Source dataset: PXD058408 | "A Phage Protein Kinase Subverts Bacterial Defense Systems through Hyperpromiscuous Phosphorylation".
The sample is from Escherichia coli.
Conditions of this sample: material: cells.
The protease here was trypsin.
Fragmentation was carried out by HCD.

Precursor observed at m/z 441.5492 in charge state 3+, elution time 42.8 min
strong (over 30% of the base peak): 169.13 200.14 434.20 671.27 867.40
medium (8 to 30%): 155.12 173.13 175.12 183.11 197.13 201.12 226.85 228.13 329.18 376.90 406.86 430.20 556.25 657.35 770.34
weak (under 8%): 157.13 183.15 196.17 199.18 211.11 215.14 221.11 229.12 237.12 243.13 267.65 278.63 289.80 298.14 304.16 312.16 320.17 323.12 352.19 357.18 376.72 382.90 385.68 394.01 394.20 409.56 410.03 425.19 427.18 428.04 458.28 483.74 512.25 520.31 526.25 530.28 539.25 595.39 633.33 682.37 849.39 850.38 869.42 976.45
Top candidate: NLEVPVDDHER
Confidence: very high, 99%
Chemical formula: C55H87N17O21
Intensity explained: 68%
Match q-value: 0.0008
Source protein: Phosphate acetyltransferase (pta, P0A9M8)
Residues: 347-357
Cleavage: one end was not made by the enzyme
Order not shown by the fragments: N1-L2
Annotation: 169.13 int. VP-CO, 175.12 y1, 197.13 int. VP, 200.14 a2, 201.12 int. EV-CO, 211.11 b2-NH3, 215.14 int. LE-CO, 221.11 y3++, 228.13 b2, 229.12 int. EV, 243.13 int. LE, 278.63 y4++, 304.16 y2, 312.16 int. PVD, 329.18 a3, 357.18 b3, 425.19 y7-H2O++, 427.18 int. PVDD, 434.20 y7++, 483.74 y8++, 539.25 y9-H2O++, 556.25 y4, 671.27 y5, 770.34 y6, 849.39 y7-H2O, 867.40 y7